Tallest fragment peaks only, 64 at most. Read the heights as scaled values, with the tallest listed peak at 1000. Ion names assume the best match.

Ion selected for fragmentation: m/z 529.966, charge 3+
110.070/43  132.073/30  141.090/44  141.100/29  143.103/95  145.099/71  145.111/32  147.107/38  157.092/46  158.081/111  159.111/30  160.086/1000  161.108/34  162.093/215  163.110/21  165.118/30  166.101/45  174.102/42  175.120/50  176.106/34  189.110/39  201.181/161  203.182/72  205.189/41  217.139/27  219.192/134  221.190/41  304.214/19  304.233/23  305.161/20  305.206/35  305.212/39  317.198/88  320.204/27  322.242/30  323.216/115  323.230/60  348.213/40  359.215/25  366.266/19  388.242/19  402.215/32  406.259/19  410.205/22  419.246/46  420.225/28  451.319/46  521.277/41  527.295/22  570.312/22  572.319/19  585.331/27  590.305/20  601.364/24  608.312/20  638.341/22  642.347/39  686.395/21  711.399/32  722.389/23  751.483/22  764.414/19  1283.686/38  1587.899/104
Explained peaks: 175.120 (y1), 419.246 (y3), 406.259 (b1), 521.277 (b2), 608.312 (b3), 585.331 (b5²⁺), 305.161 (y2-NH3), 402.215 (y3-NH3), 590.305 (b3-H2O), 305.212 (cleaved tag)
Peptide call: (+304.21)-TDSEK(+304.21)PFR
Chance of being right: 90%
Runners-up: none found
PTMs: an iTRAQ 8-plex tag on the N-terminus and an iTRAQ 8-plex tag on K5; Elemental formula: C56[13C]14H114N18[15N]2O21; Theoretical neutral mass: 1586.8878 Da; Bonds covered: 5 of 7; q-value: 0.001; Source protein: Thyroid hormone receptor-associated protein 3 (Thrap3, Q569Z6); Stretches of unproven order: E4-K5, P6-F7

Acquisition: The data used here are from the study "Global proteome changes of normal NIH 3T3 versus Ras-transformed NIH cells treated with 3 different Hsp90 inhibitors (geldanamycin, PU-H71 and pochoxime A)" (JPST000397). The material is from Mus musculus. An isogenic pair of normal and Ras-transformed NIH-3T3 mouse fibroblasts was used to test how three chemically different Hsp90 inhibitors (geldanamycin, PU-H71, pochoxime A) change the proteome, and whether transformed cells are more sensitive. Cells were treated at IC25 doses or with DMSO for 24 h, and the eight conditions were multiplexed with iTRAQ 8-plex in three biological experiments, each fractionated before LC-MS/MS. Recorded for this sample: material: cultured fibroblast cells; time: 24 h treatment; medium: DMEM with 10% fetal bovine serum; mixed in run: normal NIH-3T3 and Ras-transformed NIH-3T3 cells treated with vehicle (DMSO), geldanamycin, PU-H71 or pochoxime A. Proteolysis was carried out with trypsin. The peptides were measured on TripleTOF 5600.